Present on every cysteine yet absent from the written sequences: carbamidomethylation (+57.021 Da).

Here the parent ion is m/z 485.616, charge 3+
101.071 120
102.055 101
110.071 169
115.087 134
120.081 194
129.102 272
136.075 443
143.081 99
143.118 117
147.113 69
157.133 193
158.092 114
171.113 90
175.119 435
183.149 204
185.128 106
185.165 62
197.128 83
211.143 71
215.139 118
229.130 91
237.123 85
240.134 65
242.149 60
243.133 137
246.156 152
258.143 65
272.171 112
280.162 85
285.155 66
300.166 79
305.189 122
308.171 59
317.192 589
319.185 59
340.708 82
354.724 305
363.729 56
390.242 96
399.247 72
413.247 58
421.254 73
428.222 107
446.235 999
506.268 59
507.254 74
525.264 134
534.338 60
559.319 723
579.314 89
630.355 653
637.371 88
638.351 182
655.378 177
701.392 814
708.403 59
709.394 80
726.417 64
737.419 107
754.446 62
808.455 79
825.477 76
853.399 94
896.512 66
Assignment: QGVKELVAALEAAR
ID confidence: 0.99
Mods: none; Calculated monoisotopic mass: 1453.8253 Da; Share of listed intensity explained: 70%
Peak identities:
101.071 120 a1
102.055 101 imm E
110.071 169 ?
115.087 134 int AA-CO
120.081 194 ?
129.102 272 ?
136.075 443 ?
143.081 99 int AA
143.118 117 int VA-CO
147.113 69 ?
157.133 193 int AL-CO
158.092 114 a2
171.113 90 int VA
175.119 435 y1
183.149 204 ?
185.128 106 int AL
185.165 62 ?
197.128 83 ?
211.143 71 ?
215.139 118 int EL-CO
229.130 91 y2-NH3
237.123 85 ?
240.134 65 int KE-H2O
242.149 60 int VAA
243.133 137 int EL
246.156 152 y2
258.143 65 int KE
272.171 112 ?
280.162 85 y5 2+
285.155 66 b3
300.166 79 y3-NH3
305.189 122 ?
308.171 59 ?
317.192 589 y3
319.185 59 b6-H2O 2+
340.708 82 ?
354.724 305 ?
363.729 56 ?
390.242 96 ?
399.247 72 ?
413.247 58 b4
421.254 73 ?
428.222 107 y4-H2O
446.235 999 y4
506.268 59 ?
507.254 74 ?
525.264 134 b5-NH3
534.338 60 ?
559.319 723 y5
579.314 89 ?
630.355 653 y6
637.371 88 b6-H2O
638.351 182 b6-NH3
655.378 177 b6
701.392 814 y7
708.403 59 ?
709.394 80 ?
726.417 64 ?
737.419 107 b7-NH3
754.446 62 b7
808.455 79 b8-NH3
825.477 76 b8
853.399 94 ?
896.512 66 b9

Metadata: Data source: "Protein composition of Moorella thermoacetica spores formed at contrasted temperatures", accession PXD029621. The analysed material came from Moorella thermoacetica ATCC 39073. Sample details: strain: ATCC 39073; material: spores; treatment: sporulation at 55 °C; medium: meat liver agar; extract: total spore protein extract. Enzyme: trypsin. Tandem mass spectra were obtained on Exactive Plus by means of HCD fragmentation.